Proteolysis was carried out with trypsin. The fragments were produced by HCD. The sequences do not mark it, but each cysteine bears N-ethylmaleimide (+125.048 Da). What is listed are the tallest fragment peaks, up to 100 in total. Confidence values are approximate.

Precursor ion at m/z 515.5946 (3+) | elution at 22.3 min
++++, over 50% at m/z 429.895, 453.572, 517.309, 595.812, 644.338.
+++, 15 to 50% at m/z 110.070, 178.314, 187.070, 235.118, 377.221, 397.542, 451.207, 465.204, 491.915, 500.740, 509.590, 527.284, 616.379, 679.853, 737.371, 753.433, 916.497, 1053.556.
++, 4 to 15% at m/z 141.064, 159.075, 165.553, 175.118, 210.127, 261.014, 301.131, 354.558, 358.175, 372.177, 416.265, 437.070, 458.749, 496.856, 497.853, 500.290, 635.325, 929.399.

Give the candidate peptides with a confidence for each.
- ADAPHHYHVTLQR | 99%

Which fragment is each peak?
110.070 → immonium H
159.075 → a2
175.118 → y1
187.070 → b2
235.118 → internal PH
301.131 → internal HY
372.177 → internal PHH
377.221 → y6 2+
416.265 → y3
429.895 → y10 3+
453.572 → y11 3+
458.749 → y7 2+
465.204 → b8 2+
491.915 → y12 3+
509.590 → prec-H2O 3+
517.309 → y4
527.284 → y8 2+
595.812 → y9 2+
616.379 → y5
635.325 → y10-H2O 2+
644.338 → y10 2+
679.853 → y11 2+
737.371 → y12 2+
753.433 → y6
916.497 → y7
929.399 → b8
1053.556 → y8